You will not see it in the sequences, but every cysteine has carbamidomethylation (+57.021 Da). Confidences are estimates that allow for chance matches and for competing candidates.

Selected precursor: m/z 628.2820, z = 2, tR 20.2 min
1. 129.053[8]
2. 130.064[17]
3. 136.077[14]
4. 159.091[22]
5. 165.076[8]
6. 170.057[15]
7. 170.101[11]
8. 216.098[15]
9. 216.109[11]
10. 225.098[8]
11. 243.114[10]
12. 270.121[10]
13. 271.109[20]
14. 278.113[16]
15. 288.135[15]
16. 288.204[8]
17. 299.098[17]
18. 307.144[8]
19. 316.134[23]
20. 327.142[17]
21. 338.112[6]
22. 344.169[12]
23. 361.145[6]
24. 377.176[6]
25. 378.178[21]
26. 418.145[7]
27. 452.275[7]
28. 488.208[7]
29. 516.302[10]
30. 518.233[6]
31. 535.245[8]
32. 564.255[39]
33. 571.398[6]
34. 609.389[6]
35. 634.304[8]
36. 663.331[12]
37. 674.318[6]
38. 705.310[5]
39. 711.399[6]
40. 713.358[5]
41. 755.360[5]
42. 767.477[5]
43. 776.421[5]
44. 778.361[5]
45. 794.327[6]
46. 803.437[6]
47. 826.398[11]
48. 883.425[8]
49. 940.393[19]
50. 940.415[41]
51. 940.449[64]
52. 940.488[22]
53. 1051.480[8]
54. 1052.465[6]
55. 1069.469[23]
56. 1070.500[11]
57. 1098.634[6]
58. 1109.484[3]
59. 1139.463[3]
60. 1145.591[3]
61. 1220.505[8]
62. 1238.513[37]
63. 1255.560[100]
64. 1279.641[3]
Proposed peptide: WEGGYVWACK
Certainty: secure, 99%
Next best: -
Chemical formula: C59H78N14O15S
Mass error: +0.2 ppm
Share of listed intensity explained: 46%
Bonds covered: 8 of 9
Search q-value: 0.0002
Precursor neutral mass: 1254.549 Da
Identified fragments: precursor 1255.560; y8 940.449; y4 564.255; b2 316.134; y9 1069.469; Imm-W 159.091; y3 378.178; internal GGY 278.113; a2 288.135; Imm-Y 136.077; y5 663.331; y6 826.398; y9-H2O 1051.480; y9++ 535.245; y7 883.425; y2 307.144; y9-NH3 1052.465

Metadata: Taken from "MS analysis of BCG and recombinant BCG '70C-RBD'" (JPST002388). Conditions of this sample: organism: Mycobacterium bovis BCG; medium: Sauton medium; extract: SDS-PAGE gel band, in-gel trypsin digest. The proteins were cleaved with trypsin. Measured on TripleTOF 5600.